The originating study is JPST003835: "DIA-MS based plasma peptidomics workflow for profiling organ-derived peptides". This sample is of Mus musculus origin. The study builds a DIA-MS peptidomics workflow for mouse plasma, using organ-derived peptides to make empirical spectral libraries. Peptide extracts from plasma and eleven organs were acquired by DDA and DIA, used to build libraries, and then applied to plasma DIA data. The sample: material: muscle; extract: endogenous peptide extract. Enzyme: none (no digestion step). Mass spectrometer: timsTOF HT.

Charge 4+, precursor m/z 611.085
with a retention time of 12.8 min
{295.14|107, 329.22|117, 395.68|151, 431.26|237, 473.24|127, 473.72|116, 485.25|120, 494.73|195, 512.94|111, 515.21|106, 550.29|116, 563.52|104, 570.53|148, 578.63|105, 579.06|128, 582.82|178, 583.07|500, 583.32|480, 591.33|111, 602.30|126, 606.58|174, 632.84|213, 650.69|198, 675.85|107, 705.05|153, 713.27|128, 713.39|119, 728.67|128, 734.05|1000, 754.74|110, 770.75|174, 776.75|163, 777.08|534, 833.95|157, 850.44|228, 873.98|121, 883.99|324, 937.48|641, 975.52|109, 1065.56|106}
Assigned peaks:
mz,ion
329.22,b3
431.26,y4
582.82,y23++++
606.58,precursor-H2O++++
650.69,y20+++
705.05,y21+++
734.05,y22+++
776.75,y23+++
850.44,y9
873.98,y18-H2O++
937.48,y10
975.52,y20++
1065.56,y11
Peptide call: IKSYGQVKSSGQLKSGGSAFGQVK (prob. 90%)
Modifications: none
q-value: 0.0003
Precursor neutral mass: 2440.311 Da
Residues the ladder does not order: G5-L13, G16-F20, G21-K24